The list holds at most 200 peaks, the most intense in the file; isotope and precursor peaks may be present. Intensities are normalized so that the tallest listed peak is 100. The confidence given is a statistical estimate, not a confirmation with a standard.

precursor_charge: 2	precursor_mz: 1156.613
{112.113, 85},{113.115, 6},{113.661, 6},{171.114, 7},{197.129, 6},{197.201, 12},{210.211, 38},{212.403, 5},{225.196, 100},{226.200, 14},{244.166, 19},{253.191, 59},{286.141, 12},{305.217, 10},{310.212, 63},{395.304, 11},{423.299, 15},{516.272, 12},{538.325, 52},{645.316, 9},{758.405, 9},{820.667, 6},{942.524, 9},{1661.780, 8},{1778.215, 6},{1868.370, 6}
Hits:
1. (+26)-IIGIDLGTTNSC(cam)VAILEGNTPK, 40%
Fragment ions: a1 = 112.11 | a1 M+1 = 113.12 | int IG = 171.11 | a2 = 225.20 | a2 M+1 = 226.20 | y2 = 244.17 | b2 = 253.19 | int GID = 286.14 | b3 = 310.21 | a4 = 395.30 | b4 = 423.30 | y5 = 516.27 | b5 = 538.33 | y6 = 645.32 | y7 = 758.41 | y9 = 942.52

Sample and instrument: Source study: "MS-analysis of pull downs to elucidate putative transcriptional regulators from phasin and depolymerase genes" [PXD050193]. Sample organism: Cupriavidus necator H16. Conditions of this sample: strain: Re2058/pCB113 (derived from H16); material: promoter pull-down eluate from crude protein extract; medium: mineral salts medium with canola oil and urea; treatment: promoter DNA pull-down. The protease used was trypsin. Spectra from Q Exactive HF. Note that fragments of known charge are reported as if singly charged.